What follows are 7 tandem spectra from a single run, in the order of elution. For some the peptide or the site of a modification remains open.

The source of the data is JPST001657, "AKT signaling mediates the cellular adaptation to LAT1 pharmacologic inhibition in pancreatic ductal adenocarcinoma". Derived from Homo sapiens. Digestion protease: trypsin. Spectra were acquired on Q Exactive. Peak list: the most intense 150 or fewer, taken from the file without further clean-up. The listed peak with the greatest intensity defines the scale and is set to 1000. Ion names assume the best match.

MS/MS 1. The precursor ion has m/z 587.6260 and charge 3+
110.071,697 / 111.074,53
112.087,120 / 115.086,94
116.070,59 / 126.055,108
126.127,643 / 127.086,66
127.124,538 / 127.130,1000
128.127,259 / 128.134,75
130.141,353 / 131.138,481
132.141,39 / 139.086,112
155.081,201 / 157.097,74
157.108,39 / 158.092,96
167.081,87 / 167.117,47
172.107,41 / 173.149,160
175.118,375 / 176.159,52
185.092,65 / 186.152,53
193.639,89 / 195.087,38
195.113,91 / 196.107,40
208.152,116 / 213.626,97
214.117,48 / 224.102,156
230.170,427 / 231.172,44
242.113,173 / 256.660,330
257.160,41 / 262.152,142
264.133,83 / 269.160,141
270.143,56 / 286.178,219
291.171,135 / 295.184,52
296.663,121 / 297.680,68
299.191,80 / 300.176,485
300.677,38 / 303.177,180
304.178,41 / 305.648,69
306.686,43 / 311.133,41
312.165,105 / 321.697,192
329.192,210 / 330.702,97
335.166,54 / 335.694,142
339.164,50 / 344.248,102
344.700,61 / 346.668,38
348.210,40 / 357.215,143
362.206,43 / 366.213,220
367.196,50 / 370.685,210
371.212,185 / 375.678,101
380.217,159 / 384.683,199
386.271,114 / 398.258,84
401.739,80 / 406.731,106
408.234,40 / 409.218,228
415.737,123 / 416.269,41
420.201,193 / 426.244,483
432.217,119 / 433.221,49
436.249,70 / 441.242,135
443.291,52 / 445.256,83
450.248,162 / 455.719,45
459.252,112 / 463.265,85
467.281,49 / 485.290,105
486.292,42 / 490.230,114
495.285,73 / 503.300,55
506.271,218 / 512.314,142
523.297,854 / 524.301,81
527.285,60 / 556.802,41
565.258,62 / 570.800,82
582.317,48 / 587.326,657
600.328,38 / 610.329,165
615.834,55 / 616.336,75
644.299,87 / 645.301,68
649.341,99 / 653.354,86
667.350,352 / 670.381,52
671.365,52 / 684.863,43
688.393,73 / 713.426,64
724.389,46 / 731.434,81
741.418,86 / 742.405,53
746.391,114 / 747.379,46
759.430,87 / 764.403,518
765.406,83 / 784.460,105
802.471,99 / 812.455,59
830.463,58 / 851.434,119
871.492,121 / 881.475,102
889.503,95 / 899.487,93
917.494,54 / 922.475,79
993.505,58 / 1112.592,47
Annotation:
112.087,imm(R-NH3)
126.127,reporter ion
127.086,internal-PG-CO
127.124,reporter ion
127.130,reporter ion
128.127,reporter ion
128.134,reporter ion
130.141,reporter ion
131.138,reporter ion
132.141,reporter ion M+1
155.081,internal-PG
157.097,internal-SP-CO
157.108,y1-H2O+
158.092,y1-NH3+
167.081,internal-SP-H2O
167.117,internal-PP-CO
175.118,y1+
185.092,internal-SP
193.639,b1++
195.113,internal-PP
213.626,y4++
214.117,internal-AAA
224.102,internal-SPG-H2O
230.170,tag ion
231.172,tag ion M+1
242.113,internal-SPG
256.660,b3-H3PO4++
257.160,b3-H3PO4++ M+1
262.152,y5++
296.663,y6-H2O++
300.176,b4-H3PO4++
300.677,b4-H3PO4++ M+1
305.648,b3++
312.165,y3-NH3+
329.192,y3+
335.694,b5-H3PO4++
339.164,internal-PGSP
371.212,b6-H3PO4++
375.678,b5-H2O++
384.683,b5++
386.271,b1+
406.731,b7-H3PO4++
408.234,y4-H2O+
409.218,y4-NH3+
420.201,b6++
426.244,y4+
443.291,b2+
450.248,b8-H3PO4++
455.719,b7++
490.230,b8-H2O++
506.271,y5-NH3+
512.314,b3-H3PO4+
523.297,y5+
524.301,y5+ M+1
527.285,b10-H3PO4++
570.800,b11-H3PO4++
610.329,y6+
649.341,y7-H2O+
667.350,y7+
670.381,b5-H3PO4+
741.418,b6-H3PO4+
746.391,y8-H2O+
747.379,y8-NH3+
764.403,y8+
765.406,y8+ M+1
812.455,b7-H3PO4+
851.434,y9+
899.487,b8-H3PO4+
922.475,y10+
993.505,y11+
Top candidate: [TMT6plex]-RGS[Phospho]SAAASPGSPPPGR, 98%
Modifications: a TMT 6/10/11-plex tag on the N-terminus and phosphorylation on S3
Theoretical neutral mass: 1759.8570 Da
Error: -0.4 ppm

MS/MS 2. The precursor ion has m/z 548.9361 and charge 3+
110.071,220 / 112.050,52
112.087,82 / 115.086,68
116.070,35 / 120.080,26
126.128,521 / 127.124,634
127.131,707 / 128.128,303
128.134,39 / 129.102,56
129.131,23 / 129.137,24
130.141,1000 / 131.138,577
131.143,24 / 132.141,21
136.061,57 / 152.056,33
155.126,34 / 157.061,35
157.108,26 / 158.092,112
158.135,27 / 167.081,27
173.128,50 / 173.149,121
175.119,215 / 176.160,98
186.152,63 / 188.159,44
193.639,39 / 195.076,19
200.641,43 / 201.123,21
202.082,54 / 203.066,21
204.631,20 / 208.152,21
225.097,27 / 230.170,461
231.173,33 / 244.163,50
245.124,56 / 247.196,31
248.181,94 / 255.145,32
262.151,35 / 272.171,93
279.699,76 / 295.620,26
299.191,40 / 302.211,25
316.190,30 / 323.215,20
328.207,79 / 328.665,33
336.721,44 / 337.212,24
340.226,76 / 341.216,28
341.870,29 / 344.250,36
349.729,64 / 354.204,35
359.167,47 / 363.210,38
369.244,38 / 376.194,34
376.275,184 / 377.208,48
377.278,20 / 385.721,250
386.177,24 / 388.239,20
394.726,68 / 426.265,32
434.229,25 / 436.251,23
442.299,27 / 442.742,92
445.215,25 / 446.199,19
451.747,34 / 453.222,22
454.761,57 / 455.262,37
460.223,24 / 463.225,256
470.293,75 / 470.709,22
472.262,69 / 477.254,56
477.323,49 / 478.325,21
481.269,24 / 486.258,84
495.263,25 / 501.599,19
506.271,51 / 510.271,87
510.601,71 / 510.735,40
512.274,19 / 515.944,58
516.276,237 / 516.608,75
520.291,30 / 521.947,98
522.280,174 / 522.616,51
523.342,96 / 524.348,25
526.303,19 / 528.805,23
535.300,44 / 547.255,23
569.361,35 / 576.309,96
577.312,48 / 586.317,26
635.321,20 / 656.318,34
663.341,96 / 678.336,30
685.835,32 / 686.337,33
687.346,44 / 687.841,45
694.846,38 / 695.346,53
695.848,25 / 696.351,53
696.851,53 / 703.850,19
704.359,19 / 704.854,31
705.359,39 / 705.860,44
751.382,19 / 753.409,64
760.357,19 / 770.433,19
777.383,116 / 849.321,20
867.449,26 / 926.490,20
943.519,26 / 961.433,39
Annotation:
112.087,imm(R-NH3)
126.128,reporter ion
127.124,reporter ion
127.131,reporter ion
128.128,reporter ion
128.134,reporter ion
129.131,reporter ion
129.137,reporter ion
130.141,reporter ion
131.138,reporter ion
131.143,reporter ion
132.141,reporter ion M+1
157.108,y1-H2O+
158.092,y1-NH3+
175.119,y1+
193.639,b1++
230.170,tag ion
231.173,tag ion M+1
244.163,b2++
245.124,y2-NH3+
262.151,y2+
328.207,b4-H3PO4++
359.167,y3-NH3+
376.194,y3+
385.721,b5-H3PO4++
442.742,b6-H3PO4++
445.215,y4-H2O+
446.199,y4-NH3+
463.225,y4+
470.293,b2-NH3+
486.258,b7-H3PO4++
516.276,prec-H3PO4+++
516.608,prec-H3PO4+++ M+1
569.361,b3-NH3+
576.309,y5+
577.312,y5+ M+1
586.317,b9-H3PO4++
663.341,y6+
760.357,y7-NH3+
770.433,b5-H3PO4+
777.383,y7+
961.433,y9-H3PO4+
Top candidate: [TMT6plex]-RTVS[Phospho]DNSLSNSR, 99%
Modifications: a TMT 6/10/11-plex tag on the N-terminus and phosphorylation on S4
Theoretical neutral mass: 1643.7831 Da
Error: +2.0 ppm

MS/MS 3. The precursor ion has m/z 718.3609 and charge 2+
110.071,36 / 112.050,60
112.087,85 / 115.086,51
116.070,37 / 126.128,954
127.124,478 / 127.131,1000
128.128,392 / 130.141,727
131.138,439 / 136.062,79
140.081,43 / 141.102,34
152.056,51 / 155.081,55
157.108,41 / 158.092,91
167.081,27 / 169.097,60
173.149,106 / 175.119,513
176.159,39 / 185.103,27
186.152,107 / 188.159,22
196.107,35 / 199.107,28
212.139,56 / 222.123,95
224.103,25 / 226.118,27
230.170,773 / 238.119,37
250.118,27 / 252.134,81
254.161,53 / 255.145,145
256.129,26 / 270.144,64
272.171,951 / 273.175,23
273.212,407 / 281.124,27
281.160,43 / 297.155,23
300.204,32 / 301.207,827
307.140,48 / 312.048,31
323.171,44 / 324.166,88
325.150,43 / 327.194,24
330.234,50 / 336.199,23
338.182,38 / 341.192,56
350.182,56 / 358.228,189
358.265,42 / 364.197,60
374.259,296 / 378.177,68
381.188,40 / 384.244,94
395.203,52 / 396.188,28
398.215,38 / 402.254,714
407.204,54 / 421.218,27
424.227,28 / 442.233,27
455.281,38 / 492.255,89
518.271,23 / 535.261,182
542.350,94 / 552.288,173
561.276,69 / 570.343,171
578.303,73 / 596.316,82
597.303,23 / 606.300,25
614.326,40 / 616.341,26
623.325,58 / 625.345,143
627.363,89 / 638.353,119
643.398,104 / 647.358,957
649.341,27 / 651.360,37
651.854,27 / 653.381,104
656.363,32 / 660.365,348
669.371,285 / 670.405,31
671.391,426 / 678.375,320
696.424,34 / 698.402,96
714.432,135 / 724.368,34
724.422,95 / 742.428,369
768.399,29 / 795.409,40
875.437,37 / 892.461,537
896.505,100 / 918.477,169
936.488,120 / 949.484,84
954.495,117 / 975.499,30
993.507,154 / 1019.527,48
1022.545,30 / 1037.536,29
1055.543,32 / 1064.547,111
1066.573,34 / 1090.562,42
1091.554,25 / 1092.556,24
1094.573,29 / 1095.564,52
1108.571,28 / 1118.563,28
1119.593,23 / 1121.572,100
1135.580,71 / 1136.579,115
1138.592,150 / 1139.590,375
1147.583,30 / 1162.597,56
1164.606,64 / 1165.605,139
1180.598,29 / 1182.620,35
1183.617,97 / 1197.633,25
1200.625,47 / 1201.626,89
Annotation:
112.087,imm(R-NH3)
126.128,reporter ion
127.124,reporter ion
127.131,reporter ion
128.128,reporter ion
130.141,reporter ion
131.138,reporter ion
157.108,y1-H2O+
158.092,y1-NH3+
175.119,y1+
226.118,internal-APG
230.170,tag ion
238.119,internal-PGT-H2O
252.134,internal-TPA-H2O
254.161,y2-H2O+
255.145,y2-NH3+
256.129,internal-PGT
270.144,internal-TPA
272.171,y2+
273.175,y2+ M+1
273.212,a1+
301.207,b1+
341.192,y3-H3PO4+
374.259,a2+
384.244,b2-H2O+
402.254,b2+
542.350,a4+
570.343,b4+
596.316,y6-H3PO4+
643.398,a5+
653.381,b5-H2O+
669.371,prec-H3PO4++
671.391,b5+
714.432,a6+
724.422,b6-H2O+
742.428,b6+
768.399,y8-H3PO4+
896.505,b8+
936.488,y10-H3PO4+
1037.536,y11-H3PO4+
1066.573,b10-H3PO4+
Top candidate: [TMT6plex]-ATPATAPGTS[Phospho]PR, 98%
Modifications: a TMT 6/10/11-plex tag on the N-terminus and phosphorylation on S10
Theoretical neutral mass: 1434.7071 Da
Error: +0.1 ppm

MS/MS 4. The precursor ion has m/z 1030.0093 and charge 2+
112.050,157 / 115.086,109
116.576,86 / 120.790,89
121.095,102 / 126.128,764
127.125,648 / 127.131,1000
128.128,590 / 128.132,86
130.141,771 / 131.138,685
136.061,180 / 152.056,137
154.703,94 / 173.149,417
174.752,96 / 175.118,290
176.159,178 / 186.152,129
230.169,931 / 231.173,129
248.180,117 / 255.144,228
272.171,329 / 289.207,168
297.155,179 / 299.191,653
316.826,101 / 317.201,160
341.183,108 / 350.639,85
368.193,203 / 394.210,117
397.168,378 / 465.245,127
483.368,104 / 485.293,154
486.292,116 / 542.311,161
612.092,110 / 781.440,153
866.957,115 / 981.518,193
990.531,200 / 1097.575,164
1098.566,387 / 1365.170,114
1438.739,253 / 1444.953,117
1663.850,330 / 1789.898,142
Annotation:
126.128,reporter ion
127.125,reporter ion
127.131,reporter ion
128.128,reporter ion
128.132,reporter ion
130.141,reporter ion
131.138,reporter ion
175.118,y1+
230.169,tag ion
231.173,tag ion M+1
255.144,y2-NH3+
272.171,y2+
289.207,a1+
297.155,internal-PAQ
317.201,b1+
368.193,internal-PAQA
394.210,internal-PAGPA
465.245,y9++
485.293,b3+
542.311,b4+
781.440,b7+
1097.575,y11+
Top candidate: [TMT6plex]-SPAGPAAT[Phospho]PAQAQAASTPR, 85%
Modifications: a TMT 6/10/11-plex tag on the N-terminus and phosphorylation on T8
Theoretical neutral mass: 2058.0098 Da
Error: -2.8 ppm

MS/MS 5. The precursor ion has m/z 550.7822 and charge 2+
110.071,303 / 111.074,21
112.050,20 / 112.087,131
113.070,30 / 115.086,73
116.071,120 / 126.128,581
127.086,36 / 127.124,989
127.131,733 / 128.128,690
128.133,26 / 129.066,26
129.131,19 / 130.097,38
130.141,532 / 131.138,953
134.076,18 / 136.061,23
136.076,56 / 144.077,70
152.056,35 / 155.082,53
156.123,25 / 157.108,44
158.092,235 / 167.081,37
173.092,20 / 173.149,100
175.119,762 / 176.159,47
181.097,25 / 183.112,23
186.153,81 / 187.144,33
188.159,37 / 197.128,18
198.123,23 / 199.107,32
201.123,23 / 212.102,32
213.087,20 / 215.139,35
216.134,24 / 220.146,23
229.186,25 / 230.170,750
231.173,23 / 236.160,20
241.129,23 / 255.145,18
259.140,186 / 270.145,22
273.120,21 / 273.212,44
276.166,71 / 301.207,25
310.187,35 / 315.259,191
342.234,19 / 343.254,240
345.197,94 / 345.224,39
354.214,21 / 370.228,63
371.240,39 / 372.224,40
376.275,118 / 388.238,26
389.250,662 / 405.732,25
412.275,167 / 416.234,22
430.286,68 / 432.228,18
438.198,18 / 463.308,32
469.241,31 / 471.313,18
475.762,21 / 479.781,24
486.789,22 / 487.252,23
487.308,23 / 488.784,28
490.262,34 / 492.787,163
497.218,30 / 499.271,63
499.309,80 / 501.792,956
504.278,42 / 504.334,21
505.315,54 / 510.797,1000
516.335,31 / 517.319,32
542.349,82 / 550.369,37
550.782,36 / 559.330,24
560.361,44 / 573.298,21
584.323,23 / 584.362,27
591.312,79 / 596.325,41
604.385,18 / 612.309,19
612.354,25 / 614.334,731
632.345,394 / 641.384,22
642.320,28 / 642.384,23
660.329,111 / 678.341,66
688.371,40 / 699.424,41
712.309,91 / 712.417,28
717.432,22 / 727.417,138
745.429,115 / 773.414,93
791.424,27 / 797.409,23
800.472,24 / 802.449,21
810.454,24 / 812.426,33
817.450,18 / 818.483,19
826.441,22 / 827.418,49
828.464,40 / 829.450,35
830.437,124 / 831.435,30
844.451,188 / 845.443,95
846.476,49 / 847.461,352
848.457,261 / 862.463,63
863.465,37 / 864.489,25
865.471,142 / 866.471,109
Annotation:
112.087,imm(R-NH3)
126.128,reporter ion
127.124,reporter ion
127.131,reporter ion
128.128,reporter ion
128.133,reporter ion
129.131,reporter ion
130.141,reporter ion
131.138,reporter ion
157.108,y1-H2O+
158.092,y1-NH3+
175.119,y1+
187.144,internal-LT-CO
197.128,internal-LT-H2O
215.139,internal-LT
230.170,tag ion
231.173,tag ion M+1
259.140,y2-NH3+
276.166,y2+
315.259,a1+
343.254,b1+
371.240,y3-H2O+
372.224,y3-NH3+
389.250,y3+
412.275,b2-H3PO4+
487.252,y4-NH3+
499.309,b3-H3PO4+
501.792,prec-H3PO4++
504.278,y4+
550.782,prec++
573.298,y5-H2O+
591.312,y5+
614.334,b4-H3PO4+
660.329,y6-H3PO4+
712.309,b4+
727.417,b5-H3PO4+
828.464,b6-H3PO4+
Top candidate: [TMT6plex]-LS[Phospho]SDLTR, 70%; or [TMT6plex]-LSS[Phospho]DLTR, 15%; or [TMT6plex]-IS[Phospho]SDLTR, 10%

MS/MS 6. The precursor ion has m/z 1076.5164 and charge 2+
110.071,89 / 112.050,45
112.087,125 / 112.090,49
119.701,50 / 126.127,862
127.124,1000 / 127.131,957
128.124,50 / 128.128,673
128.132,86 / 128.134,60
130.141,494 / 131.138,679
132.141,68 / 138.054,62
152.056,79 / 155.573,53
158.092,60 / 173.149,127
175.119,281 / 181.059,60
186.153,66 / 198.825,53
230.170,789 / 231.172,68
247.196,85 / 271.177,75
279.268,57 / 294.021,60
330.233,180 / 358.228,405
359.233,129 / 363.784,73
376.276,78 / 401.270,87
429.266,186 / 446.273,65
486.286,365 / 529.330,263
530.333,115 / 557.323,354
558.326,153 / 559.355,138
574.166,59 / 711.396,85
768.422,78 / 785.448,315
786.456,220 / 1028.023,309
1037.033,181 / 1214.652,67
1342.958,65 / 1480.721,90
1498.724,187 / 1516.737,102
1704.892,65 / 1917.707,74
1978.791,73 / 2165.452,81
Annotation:
112.087,imm(R-NH3)
126.127,reporter ion
127.124,reporter ion
127.131,reporter ion
128.124,reporter ion
128.128,reporter ion
128.132,reporter ion
128.134,reporter ion
130.141,reporter ion
131.138,reporter ion
132.141,reporter ion M+1
158.092,y1-NH3+
175.119,y1+
230.170,tag ion
231.172,tag ion M+1
271.177,y2-NH3+
330.233,a1+
358.228,b1+
359.233,b1+ M+1
401.270,a2+
429.266,b2+
446.273,y4+
486.286,b3+
529.330,a4+
530.333,a4+ M+1
557.323,b4+
558.326,b4+ M+1
559.355,y5+
711.396,b6+
768.422,b7+
785.448,y7+
786.456,y7+ M+1
Top candidate: [TMT6plex]-QAGAPGGSSGSGGS[Phospho]PELSALR, 70%; or [TMT6plex]-QAGAPGGS[Phospho]SGSGGSPELSALR, 10%; or [TMT6plex]-QAGAPGGSS[Phospho]GSGGSPELSALR, 10%; or [TMT6plex]-QAGAPGGSSGS[Phospho]GGSPELSALR, 10%
The fragments leave the site open.

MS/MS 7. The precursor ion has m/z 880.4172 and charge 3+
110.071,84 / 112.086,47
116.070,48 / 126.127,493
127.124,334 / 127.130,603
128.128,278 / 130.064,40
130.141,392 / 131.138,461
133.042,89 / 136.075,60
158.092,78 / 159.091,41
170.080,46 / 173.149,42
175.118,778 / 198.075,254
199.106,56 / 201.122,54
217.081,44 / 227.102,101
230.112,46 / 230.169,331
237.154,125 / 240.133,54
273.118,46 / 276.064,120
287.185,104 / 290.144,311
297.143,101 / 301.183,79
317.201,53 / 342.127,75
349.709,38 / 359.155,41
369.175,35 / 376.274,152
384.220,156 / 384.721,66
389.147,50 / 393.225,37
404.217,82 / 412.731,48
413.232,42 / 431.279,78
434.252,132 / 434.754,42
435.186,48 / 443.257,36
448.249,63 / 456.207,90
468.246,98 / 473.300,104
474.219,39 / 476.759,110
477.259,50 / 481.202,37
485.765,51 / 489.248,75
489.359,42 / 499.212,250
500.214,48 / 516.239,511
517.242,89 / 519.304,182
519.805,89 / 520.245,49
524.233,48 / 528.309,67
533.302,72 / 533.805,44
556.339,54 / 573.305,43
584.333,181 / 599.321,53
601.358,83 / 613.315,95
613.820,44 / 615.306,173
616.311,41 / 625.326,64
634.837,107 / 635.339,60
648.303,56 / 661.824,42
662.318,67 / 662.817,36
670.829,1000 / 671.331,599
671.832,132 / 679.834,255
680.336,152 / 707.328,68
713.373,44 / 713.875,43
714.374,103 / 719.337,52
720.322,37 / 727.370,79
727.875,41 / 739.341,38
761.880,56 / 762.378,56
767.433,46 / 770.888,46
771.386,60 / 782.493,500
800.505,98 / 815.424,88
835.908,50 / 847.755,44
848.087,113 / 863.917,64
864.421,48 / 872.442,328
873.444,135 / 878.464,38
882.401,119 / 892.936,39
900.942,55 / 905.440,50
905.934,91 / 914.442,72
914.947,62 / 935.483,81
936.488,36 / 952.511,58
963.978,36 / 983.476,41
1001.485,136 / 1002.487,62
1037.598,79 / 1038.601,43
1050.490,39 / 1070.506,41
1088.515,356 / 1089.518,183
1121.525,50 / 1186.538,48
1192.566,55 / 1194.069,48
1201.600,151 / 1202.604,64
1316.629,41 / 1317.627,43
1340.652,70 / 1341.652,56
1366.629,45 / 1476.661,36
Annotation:
112.086,imm(R-NH3)
126.127,reporter ion
127.124,reporter ion
127.130,reporter ion
128.128,reporter ion
130.141,reporter ion
131.138,reporter ion
133.042,imm(C(cam))
158.092,y1-NH3+
175.118,y1+
199.106,internal-PE-CO
201.122,internal-IS
217.081,internal-SE
227.102,internal-PE
230.169,tag ion
237.154,b2++
273.118,y2-NH3+
276.064,internal-C[Carbamidomethyl]D
290.144,y2+
301.183,b3++
317.201,b1+
342.127,internal-PED
349.709,b4++
384.220,b5-H3PO4++
384.721,b5-H3PO4++ M+1
389.147,internal-LC[Carbamidomethyl]D
412.731,b6-H3PO4++
413.232,b6-H3PO4++ M+1
448.249,b7-H3PO4++
473.300,b2+
476.759,b8-H3PO4++
477.259,b8-H3PO4++ M+1
499.212,y4-NH3+
500.214,y4-NH3+ M+1
516.239,y4+
517.242,y4+ M+1
533.302,b9-H3PO4++
533.805,b9-H3PO4++ M+1
584.333,b3-NH3+
601.358,b3+
613.315,b10-H3PO4++
613.820,b10-H3PO4++ M+1
615.306,y5+
616.311,y5+ M+1
670.829,b11-H3PO4++
671.331,b11-H3PO4++ M+1
671.832,b11-H3PO4++ M+2
714.374,y6+
727.370,b12-H3PO4++
727.875,b12-H3PO4++ M+1
767.433,b5-H3PO4+
770.888,b13-H3PO4++
771.386,b13-H3PO4++ M+1
815.424,y7+
847.755,prec-H3PO4+++
848.087,prec-H3PO4+++ M+1
863.917,b15-H3PO4++
864.421,b15-H3PO4++ M+1
872.442,y8+
873.444,y8+ M+1
914.442,b16-H3PO4++
914.947,b16-H3PO4++ M+1
952.511,b8-H3PO4+
963.978,b17-H3PO4++
983.476,y9-H2O+
1001.485,y9+
1002.487,y9+ M+1
1050.490,b8+
1070.506,y10-H2O+
1088.515,y10+
1089.518,y10+ M+1
1201.600,y11+
1202.604,y11+ M+1
1316.629,y12+
1317.627,y12+ M+1
1340.652,b11-H3PO4+
1341.652,b11-H3PO4+ M+1
1476.661,y13+
Top candidate: [TMT6plex]-SRQPS[Phospho]GAGLC[Carbamidomethyl]DISEGTVVPEDR, 99%
Modifications: a TMT 6/10/11-plex tag on the N-terminus, phosphorylation on S5 and carbamidomethylation on C10
Theoretical neutral mass: 2638.2261 Da
Error: +1.4 ppm